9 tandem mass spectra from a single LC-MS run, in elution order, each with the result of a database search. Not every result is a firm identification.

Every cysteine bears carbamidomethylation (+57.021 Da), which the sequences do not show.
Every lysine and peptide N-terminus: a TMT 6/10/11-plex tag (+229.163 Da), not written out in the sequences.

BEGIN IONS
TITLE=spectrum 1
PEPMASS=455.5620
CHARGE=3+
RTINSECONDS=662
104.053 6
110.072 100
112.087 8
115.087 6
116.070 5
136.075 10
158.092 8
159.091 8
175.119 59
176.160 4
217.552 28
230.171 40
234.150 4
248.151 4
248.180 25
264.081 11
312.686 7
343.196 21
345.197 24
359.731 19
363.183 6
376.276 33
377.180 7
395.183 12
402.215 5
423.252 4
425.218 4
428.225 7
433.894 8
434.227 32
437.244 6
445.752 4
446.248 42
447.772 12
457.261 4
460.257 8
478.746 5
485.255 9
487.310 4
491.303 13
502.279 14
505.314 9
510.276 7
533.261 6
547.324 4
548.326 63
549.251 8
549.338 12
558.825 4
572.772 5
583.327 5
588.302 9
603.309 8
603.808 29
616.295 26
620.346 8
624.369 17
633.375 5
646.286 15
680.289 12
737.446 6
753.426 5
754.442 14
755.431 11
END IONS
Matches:
1. N(+0.98)GMM(+15.99)HGDK (65%)
2. N(+0.98)GM(+15.99)MHGDK (35%)
Too few site-determining ions to place the modification firmly.
Taxon: Rattus norvegicus
Marked peaks for the leading candidate: 110.072 (immonium H), 548.326 (y3), 230.171 (intact tag), 376.276 (y1), 434.227 (precursor-CH4SO+++), 616.295 (b4-CH4SO), 345.197 (b1), 343.196 (y4++), 491.303 (y2), 680.289 (b4), 533.261 (b3), 104.053 (immonium M), 402.215 (b2)

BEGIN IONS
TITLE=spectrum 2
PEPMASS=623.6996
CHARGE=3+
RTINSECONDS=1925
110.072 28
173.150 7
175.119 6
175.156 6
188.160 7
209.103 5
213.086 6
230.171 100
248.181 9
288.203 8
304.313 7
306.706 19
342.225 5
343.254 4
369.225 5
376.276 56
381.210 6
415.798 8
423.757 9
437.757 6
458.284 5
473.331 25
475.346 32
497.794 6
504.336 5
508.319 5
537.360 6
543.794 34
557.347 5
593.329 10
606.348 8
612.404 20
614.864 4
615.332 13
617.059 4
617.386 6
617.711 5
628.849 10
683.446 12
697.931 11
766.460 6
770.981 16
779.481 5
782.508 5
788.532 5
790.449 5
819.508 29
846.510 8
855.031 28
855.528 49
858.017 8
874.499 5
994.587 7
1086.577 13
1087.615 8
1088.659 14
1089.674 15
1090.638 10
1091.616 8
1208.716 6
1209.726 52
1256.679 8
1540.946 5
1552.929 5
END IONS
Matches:
1. RDYPLPDVAHVK via the M+1 peak (99%)
Taxon: Rattus norvegicus
Residues whose order the peaks leave open: R1-P4, P6-D7
Marked peaks: 230.171 (intact tag), 376.276 (y1), 543.794 (b7++), 475.346 (y2), 110.072 (immonium H), 612.404 (y3), 306.706 (y3++), 1089.674 (y8-H2O), 1086.577 (b7), 683.446 (y4), 628.849 (b9++), 1090.638 (y8-NH3), 593.329 (b8++), 1256.679 (b9), 846.510 (a5), 994.587 (y7), 437.757 (b5++), 497.794 (y7++), 381.210 (b4++), 782.508 (y5), 874.499 (b5), 342.225 (y4++)

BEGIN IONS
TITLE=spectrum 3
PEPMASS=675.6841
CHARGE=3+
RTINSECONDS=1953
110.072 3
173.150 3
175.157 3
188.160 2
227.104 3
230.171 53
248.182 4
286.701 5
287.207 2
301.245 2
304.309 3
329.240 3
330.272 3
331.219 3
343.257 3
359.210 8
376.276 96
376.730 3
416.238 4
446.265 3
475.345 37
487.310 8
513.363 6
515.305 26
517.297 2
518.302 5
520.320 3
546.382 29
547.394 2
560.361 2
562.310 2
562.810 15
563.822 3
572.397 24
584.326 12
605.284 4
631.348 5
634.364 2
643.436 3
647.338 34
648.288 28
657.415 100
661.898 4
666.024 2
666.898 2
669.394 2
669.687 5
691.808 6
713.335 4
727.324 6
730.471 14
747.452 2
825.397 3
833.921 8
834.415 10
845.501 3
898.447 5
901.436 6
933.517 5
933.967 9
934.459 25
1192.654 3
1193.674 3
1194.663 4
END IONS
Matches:
1. EGVCPEGSIDSAPVK with a sodium ion in place of a proton (+21.982 Da) (unlocalised) (90%)
Marked peaks: 376.276 (y1), 230.171 (intact tag), 475.345 (y2), 515.305 (b3), 572.397 (y3), 562.810 (y9++), 730.471 (y5), 834.415 (y14++ isotope), 833.921 (y14++), 487.310 (a3), 359.210 (b1), 901.436 (b6), 286.701 (y3++), 669.687 (precursor-H2O+++), 416.238 (b2), 331.219 (a1), 643.436 (y4), 825.397 (y14-NH3++)

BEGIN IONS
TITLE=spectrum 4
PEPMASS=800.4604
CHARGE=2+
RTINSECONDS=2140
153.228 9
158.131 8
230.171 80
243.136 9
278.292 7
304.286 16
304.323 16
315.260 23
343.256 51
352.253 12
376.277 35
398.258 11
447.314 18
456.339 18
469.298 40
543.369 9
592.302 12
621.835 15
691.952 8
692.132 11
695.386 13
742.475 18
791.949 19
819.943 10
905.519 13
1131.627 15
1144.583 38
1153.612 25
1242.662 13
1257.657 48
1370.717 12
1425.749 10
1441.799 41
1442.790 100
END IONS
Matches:
1. IISQAYPEAK with a sodium ion in place of a proton (+21.982 Da) (unlocalised) (90%)
Marked peaks: 230.171 (intact tag), 343.256 (b1), 1257.657 (y9), 1144.583 (y8), 376.277 (y1), 1153.612 (b8), 315.260 (a1), 791.949 (precursor-NH3++), 456.339 (b2), 742.475 (b5), 447.314 (y2), 905.519 (b6), 695.386 (y4), 543.369 (b3)

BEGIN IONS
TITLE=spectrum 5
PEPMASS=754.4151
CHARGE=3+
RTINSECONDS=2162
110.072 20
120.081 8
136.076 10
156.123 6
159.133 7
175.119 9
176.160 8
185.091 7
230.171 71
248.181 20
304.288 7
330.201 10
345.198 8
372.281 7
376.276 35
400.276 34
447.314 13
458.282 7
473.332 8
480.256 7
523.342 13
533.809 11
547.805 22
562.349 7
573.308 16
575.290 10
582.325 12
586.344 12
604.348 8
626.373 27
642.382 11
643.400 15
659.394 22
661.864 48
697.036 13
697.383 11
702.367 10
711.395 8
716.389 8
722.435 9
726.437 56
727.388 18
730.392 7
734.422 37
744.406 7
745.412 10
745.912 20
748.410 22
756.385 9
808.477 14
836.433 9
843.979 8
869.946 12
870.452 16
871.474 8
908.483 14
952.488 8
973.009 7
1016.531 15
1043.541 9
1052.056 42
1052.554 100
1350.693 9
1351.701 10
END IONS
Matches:
1. SEEQLKEEGVEFK and a sodium ion in place of a proton (+21.982 Da), position not fixed by the fragments (90%)
Taxon: Rattus norvegicus
Marked peaks: 230.171 (intact tag), 734.422 (y4-NH3), 376.276 (y1), 748.410 (precursor-H2O+++), 727.388 (b8++), 870.452 (b11++ isotope), 808.477 (y5), 908.483 (y11++), 523.342 (y2), 869.946 (b11++), 575.290 (b3), 120.081 (immonium F), 843.979 (y10++), 480.256 (y6++), 973.009 (y12++)

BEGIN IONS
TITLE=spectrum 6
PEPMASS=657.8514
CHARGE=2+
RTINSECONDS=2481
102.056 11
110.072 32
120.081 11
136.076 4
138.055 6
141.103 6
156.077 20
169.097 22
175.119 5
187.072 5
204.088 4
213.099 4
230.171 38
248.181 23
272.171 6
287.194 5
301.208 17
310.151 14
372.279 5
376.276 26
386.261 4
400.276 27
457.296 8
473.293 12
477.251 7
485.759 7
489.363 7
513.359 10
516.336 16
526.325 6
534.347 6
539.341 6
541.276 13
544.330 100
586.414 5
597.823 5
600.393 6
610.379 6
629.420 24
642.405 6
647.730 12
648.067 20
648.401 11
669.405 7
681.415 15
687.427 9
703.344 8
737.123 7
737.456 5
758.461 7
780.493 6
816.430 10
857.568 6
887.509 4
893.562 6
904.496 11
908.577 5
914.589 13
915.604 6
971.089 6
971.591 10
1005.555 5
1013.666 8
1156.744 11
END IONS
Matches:
1. VLAEFDTPGH (75%)
2. none of these (25%)
Marked peaks: 230.171 (intact tag), 110.072 (immonium H), 156.077 (y1), 310.151 (y3), 904.496 (b6), 102.056 (immonium E), 120.081 (immonium F), 513.359 (b3), 642.405 (b4), 1005.555 (b7), 213.099 (y2)

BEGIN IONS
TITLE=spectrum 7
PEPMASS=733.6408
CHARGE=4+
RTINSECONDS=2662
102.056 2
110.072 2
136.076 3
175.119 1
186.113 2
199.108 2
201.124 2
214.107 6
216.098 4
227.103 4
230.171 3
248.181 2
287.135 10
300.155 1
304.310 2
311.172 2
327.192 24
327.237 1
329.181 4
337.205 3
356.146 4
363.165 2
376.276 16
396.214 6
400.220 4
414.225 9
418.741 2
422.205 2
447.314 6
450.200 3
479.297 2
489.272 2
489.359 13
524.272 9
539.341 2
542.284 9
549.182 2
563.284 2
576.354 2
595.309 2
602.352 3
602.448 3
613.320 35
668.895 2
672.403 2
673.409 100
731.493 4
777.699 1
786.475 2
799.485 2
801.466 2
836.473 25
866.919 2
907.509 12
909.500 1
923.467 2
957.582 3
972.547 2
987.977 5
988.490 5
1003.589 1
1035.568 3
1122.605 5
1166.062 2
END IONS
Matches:
1. QMIAIADENQN(+0.98)HHLEPEEILK (45%)
2. QMIAIADEN(+0.98)QNHHLEPEEILK (40%)
3. QMIAIADENQ(+0.98)NHHLEPEEILK (10%)
Too few site-determining ions to place the modification firmly.
Taxon: Rattus norvegicus
Marked peaks for the leading candidate: 376.276 (y1), 489.359 (y2), 987.977 (b15++), 731.493 (y4), 602.448 (y3), 230.171 (intact tag), 957.582 (y6), 602.352 (b3), 489.272 (b2), 972.547 (b7), 110.072 (immonium H), 786.475 (b5), 102.056 (immonium E), 866.919 (b13++), 668.895 (y9++), 923.467 (b14++), 479.297 (y6++)

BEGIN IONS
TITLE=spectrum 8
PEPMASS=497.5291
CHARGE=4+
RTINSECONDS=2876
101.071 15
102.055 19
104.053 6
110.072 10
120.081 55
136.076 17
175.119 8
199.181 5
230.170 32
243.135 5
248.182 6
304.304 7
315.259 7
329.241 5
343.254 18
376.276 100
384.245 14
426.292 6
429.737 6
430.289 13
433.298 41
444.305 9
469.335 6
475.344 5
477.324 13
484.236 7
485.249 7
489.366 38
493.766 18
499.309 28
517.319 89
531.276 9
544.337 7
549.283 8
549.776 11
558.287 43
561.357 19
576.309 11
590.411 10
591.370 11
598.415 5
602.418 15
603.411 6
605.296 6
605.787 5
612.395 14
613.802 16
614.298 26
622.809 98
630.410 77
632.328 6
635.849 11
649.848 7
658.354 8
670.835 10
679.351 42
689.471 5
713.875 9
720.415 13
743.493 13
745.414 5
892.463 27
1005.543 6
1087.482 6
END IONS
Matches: unassigned

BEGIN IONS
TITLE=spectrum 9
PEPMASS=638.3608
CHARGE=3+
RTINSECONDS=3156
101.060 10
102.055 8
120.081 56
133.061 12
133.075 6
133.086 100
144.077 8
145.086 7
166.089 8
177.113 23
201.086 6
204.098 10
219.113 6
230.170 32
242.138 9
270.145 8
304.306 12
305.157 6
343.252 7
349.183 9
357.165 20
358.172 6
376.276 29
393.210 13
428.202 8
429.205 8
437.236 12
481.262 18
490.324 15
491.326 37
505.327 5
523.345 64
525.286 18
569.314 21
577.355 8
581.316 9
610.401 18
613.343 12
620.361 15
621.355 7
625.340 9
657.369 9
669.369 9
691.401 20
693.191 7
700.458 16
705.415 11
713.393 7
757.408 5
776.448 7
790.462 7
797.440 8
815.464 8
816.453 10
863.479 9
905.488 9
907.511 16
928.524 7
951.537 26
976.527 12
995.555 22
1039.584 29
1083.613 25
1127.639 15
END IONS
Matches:
1. ALYQAEAFVAD(-18.01)FK (90%)
Residues whose order the peaks leave open: A1-Y3
Marked peaks: 523.345 (y2), 120.081 (immonium F), 230.170 (intact tag), 376.276 (y1), 569.314 (y8++), 691.401 (y4), 620.361 (y3), 976.527 (b7), 705.415 (b4), 905.488 (b6), 577.355 (b3), 102.055 (immonium E), 790.462 (y5), 776.448 (b5)

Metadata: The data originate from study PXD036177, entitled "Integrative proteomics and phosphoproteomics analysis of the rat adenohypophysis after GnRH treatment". Taxon: Rattus norvegicus. Recorded for this sample: material: adenohypophysis; multiplexed conditions: negative control and GnRH (gonadorelin) treated. Proteins were cut into peptides with trypsin. Spectra were recorded on Q Exactive HF using HCD fragmentation.